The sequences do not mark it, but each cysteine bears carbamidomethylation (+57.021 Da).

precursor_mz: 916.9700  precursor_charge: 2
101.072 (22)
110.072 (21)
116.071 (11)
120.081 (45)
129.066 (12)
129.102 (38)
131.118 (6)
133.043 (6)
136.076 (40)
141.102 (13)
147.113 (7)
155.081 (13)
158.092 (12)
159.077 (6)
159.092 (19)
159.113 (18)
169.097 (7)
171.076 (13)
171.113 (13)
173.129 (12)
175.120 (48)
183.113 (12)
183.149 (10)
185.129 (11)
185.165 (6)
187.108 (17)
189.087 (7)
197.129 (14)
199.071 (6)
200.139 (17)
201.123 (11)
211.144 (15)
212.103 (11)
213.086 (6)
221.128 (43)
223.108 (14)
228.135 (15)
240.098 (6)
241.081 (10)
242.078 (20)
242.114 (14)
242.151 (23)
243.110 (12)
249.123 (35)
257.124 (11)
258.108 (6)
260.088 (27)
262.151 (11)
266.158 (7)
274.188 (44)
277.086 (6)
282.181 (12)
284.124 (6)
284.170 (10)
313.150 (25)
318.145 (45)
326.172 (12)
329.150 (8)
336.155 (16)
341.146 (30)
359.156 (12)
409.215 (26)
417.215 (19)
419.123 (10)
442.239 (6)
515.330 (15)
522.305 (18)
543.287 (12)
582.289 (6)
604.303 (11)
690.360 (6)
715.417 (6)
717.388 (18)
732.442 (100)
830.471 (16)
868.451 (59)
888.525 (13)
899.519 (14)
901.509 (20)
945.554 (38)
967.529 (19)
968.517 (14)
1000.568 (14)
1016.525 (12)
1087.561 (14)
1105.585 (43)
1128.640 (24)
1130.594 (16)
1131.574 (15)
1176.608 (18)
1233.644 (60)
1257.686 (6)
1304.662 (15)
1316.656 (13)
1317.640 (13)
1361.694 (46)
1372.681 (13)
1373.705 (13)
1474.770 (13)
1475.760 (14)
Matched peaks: 175.120 y1, 262.151 y2, 409.215 y3, 522.305 y4, 732.442 y6, 888.525 y8, 945.554 y9, 1105.585 y10, 1176.608 y11, 1233.644 y12, 1361.694 y14, 1474.770 y15, 260.088 b3, 359.156 b4, 158.092 y1-17, 715.417 y6-17, 1087.561 y10-18, 242.078 b3-18, 341.146 b4-18, 582.289 b7-18, 242.151 int LGA, 257.124 int GAGA, 120.081 imm(F), 133.043 imm(C(cam))
Assignment: GDSVLGAGACGGVPIIFSR
Assignment confidence: 0.99
Monoisotopic mass: 1831.9251 Da; Precursor error: +0.2 ppm; Bonds covered: 13 of 18; From protein: Nuclear pore complex protein Nup133 (NUP133, Q8WUM0); Position in protein: 448-466; Neutral mass: 1831.925 Da

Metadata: The specimen is from Homo sapiens. Conditions of this sample: material: peripheral blood mononuclear cells; treatment: inflammatory stimulation plus dexamethasone; extract: nuclear proteins; method: Q Exactive LC-MS/MS. Tandem mass spectra were obtained by HCD.